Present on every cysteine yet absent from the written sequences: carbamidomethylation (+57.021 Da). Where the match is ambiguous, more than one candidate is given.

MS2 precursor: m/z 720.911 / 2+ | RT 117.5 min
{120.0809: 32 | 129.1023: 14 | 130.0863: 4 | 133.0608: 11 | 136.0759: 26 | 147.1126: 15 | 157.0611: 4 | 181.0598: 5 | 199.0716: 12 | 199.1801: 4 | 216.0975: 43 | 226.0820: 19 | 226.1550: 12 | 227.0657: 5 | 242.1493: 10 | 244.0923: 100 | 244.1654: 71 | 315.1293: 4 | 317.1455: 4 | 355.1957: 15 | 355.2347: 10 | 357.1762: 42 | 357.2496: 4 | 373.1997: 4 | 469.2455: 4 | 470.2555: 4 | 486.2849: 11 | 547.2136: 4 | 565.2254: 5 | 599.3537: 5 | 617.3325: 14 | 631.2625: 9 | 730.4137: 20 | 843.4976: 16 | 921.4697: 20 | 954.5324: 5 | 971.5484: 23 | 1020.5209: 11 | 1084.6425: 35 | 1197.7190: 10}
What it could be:
1) NEILQLLMLEPK (near certain)
Molecular formula: C65H113N15O19S; Bond coverage: 9 of 11; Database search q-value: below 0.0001; Protein: Fe-S cluster assembly ATPase SufC (sufC, A0AAX1K0V3); Species: Streptococcus mutans; Observed mass: 1439.807 Da
Fragment assignments: 129.1023 (y1-H2O), 130.0863 (y1-NH3), 147.1126 (y1), 216.0975 (a2), 226.0820 (b2-H2O), 226.1550 (y2-H2O), 227.0657 (b2-NH3), 242.1493 (int. LQ), 244.0923 (b2), 244.1654 (y2), 355.1957 (y3-H2O), 355.2347 (int. ILQ), 357.1762 (b3), 470.2555 (b4), 486.2849 (y4), 617.3325 (y5), 730.4137 (y6), 843.4976 (y7), 954.5324 (y8-NH3), 971.5484 (y8), 1084.6425 (y9), 1197.7190 (y10)
Probable second peptide in the scan: DQATNTYFSLVSDNTFLPK (3+, m/z 721.02): 315.1293 (b3), 357.2496 (y3), 631.2625 (b6), 921.4697 (y8)

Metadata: The analysed material came from Streptococcus mutans serotype C. Cleaved with trypsin. The instrument in this experiment was Q Exactive HF.